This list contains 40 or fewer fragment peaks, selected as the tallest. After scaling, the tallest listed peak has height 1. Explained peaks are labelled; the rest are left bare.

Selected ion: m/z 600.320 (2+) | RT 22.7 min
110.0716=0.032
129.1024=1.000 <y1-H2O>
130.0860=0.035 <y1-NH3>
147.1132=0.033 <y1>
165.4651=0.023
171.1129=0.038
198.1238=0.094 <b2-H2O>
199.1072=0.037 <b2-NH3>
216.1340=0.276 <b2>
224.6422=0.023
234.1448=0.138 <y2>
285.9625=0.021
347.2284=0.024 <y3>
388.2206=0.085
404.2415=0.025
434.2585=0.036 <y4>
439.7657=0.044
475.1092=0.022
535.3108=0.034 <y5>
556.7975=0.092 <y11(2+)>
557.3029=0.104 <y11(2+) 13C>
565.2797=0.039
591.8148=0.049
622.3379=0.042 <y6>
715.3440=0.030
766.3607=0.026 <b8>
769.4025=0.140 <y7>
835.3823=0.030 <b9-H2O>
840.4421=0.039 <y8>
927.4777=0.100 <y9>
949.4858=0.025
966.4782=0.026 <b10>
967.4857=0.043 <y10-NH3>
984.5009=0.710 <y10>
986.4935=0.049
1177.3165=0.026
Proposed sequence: SKGSAFSTSISK (99%)
Modifications: none
Elemental formula: C51H86N14O19
Intensity explained: 85%
Cleavages seen: 11 of 11
From protein: Phenylalanine--tRNA ligase alpha subunit (FARSA, Q9Y285)
Protein positions: 176-187
Protein's organism: Homo sapiens
Residues the ladder does not order: none

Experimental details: The sample is from Homo sapiens. The sample: strain: SUP-B15; material: cells; extract: HLA class I bound peptides (immunoprecipitation); method: Q Exactive. Dissociation method: HCD.